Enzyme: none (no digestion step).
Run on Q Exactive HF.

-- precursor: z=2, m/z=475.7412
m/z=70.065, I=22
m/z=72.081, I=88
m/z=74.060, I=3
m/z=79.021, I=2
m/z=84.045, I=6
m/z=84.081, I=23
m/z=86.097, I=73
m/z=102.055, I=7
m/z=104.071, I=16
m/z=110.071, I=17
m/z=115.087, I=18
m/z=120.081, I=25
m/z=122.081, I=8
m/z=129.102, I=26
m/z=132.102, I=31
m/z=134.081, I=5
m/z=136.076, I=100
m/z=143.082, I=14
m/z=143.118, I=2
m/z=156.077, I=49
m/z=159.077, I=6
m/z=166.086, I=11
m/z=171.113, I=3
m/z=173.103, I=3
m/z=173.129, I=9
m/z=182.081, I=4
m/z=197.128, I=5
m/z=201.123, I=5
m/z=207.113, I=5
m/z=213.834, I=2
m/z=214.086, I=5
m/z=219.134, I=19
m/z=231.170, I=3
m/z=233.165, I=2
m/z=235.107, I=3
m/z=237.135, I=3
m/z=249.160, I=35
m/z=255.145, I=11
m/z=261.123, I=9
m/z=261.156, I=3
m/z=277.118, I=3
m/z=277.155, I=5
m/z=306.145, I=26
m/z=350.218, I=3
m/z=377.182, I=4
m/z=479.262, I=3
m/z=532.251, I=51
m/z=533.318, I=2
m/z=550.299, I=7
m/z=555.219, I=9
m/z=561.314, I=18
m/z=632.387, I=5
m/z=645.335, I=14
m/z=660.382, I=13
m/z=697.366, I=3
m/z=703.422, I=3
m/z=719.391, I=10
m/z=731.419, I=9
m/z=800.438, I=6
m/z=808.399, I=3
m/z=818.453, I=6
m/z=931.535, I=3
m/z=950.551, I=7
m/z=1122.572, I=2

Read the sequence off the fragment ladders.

The precursor ion (m/z 475.7412, charge 2+) has a neutral mass of 949.468 Da.

y series, C-terminal end first, starting from the mass of water plus a proton (19.018):
y1 156.077: +137.059 = H
y2 255.145: +99.068 = V
y? 532.251: +277.106 = possibly N + Y
y? 645.335: +113.084 = L/I
y? 808.399: +163.064 = Y
Mass difference, last y ion to MH+: 142.08 = perhaps A + A

b series (read from the N-terminus; start 1.007, a proton):
b2 143.082: +142.075 = perhaps A + A
b3 306.145: +163.063 = Y

What the steps support is [142.075]YL[277.106]VH; they leave the rest open. Leu and Ile weigh the same, so both are written L.

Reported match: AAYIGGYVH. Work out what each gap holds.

142.075 Da is AA, whose residues add up to 142.074.
277.106 Da is GGY, whose residues add up to 277.106.
Total: 949.466 Da calculated, 949.468 Da from the precursor.

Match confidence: 99%
Peak identities:
m/z 72.08: imm V
m/z 86.10: imm L/I
m/z 110.07: imm H
m/z 115.09: a2
m/z 136.08: imm Y
m/z 143.08: b2
m/z 143.12: int. IG-CO
m/z 156.08: y1
m/z 171.11: int. IG
m/z 207.11: int. AY-CO
m/z 235.11: int. AY
m/z 237.14: y2-H2O
m/z 249.16: int. YI-CO
m/z 255.15: y2
m/z 277.16: int. YI
m/z 306.15: b3
m/z 377.18: int. GGYV
m/z 532.25: y5
m/z 645.34: y6
m/z 808.40: y7